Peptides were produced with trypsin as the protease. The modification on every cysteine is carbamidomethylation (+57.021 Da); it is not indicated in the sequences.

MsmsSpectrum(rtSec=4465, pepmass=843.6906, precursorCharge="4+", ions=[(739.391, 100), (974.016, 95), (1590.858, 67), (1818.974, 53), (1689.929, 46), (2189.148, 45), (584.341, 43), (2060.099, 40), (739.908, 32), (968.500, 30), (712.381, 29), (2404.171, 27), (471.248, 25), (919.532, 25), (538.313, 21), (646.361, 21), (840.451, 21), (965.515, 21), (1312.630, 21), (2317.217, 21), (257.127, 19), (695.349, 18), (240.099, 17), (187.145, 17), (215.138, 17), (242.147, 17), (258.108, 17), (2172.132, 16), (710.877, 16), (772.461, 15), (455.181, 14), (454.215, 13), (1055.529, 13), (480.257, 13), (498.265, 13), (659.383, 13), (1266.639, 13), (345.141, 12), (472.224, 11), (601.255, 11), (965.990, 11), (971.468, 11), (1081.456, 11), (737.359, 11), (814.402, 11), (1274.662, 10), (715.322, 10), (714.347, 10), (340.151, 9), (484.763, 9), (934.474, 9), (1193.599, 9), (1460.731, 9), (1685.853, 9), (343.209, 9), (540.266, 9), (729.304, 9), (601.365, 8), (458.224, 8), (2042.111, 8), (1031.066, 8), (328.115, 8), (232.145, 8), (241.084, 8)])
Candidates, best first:
- TLQQLQQQSQELQEVLGETDRFLSQVLGR - confident, 99%
Modifications: none | Chemical formula: C144H239N43O50 | Monoisotopic mass: 3370.7481 Da | Explained intensity: 80% | Bonds covered: 21 of 28 | Measured neutral mass: 3370.733 Da
Annotation:
187.145 a2
215.138 b2
232.145 y2
240.099 int QE-H2O
242.147 int LQ
257.127 int QQ
258.108 int QE
345.141 int SQE
454.215 b4-NH3
458.224 int SQEL
471.248 b4
498.265 int QQLQ
538.313 y9^2+
584.341 b5
646.361 y11^2+
659.383 y6
695.349 b6-NH3
710.877 y12^2+
712.381 b6
739.391 y13^2+
772.461 y7
840.451 b7
919.532 y8
965.515 y17-NH3^2+
968.500 b8
974.016 y17^2+
1055.529 b9
1193.599 y21-H2O^2+
1266.639 y22^2+
1274.662 y11-NH3
1312.630 b11
1460.731 y13-NH3
1590.858 y14
1689.929 y15
1818.974 y16
2042.111 y18-H2O
2060.099 y18
2172.132 y19-NH3
2189.148 y19
2317.217 y20
2404.171 y21